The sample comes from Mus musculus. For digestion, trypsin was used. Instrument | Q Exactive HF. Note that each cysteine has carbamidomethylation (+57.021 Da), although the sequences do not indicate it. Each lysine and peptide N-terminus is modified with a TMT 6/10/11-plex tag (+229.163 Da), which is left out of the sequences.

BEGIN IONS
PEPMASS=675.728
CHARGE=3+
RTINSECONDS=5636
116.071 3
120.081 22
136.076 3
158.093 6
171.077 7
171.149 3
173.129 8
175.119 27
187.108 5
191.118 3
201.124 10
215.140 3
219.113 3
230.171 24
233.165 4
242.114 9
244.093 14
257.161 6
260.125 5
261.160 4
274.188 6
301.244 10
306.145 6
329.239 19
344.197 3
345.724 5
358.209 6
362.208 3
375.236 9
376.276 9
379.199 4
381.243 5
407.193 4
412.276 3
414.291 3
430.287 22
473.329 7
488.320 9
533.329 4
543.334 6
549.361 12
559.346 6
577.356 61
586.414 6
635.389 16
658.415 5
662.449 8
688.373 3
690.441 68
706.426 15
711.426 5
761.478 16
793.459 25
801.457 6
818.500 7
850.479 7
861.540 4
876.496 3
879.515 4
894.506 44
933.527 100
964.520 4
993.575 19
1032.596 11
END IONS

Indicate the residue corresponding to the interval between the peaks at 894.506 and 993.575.
The gap is 99.069, which matches valine (V), residue mass 99.068.

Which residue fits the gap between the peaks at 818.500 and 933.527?
Difference 115.027, in line with aspartate (D) (residue mass 115.027).

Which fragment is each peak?
y1 +R 175.12; y2 +V 274.19; y3 +T 375.24; y4 +L 488.32; y5 +F 635.39; y6 +A 706.43; y7 +S 793.46; y8 +T 894.51; y9 +V 993.58; b1 +V 329.24; b2 +T 430.29; b3 +F 577.36; b4 +L 690.44; b5 +A 761.48; b6 +G 818.50; b7 +D 933.53; b8 +V 1032.60; y1-17 158.09; y2-17 257.16; y3-17 358.21; y8-18 876.50; b2-18 412.28; b3-18 559.35; a1 301.24; a3 549.36; a4 662.45; int VT-28 173.13; int AF-28 191.12; int VT 201.12; int LT 215.14; int AF 219.11; int FL-28 233.17; int TSA-18 242.11; int AGD 244.09; int TSA 260.13; int FL 261.16; int SAF 306.15; int TFL-18 344.20; int TFL 362.21; int TSAF 407.19; F immonium 120.08; tag ion 230.17

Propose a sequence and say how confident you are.
VTFLAGDVVTSAFLTVR
Estimated confidence: 99%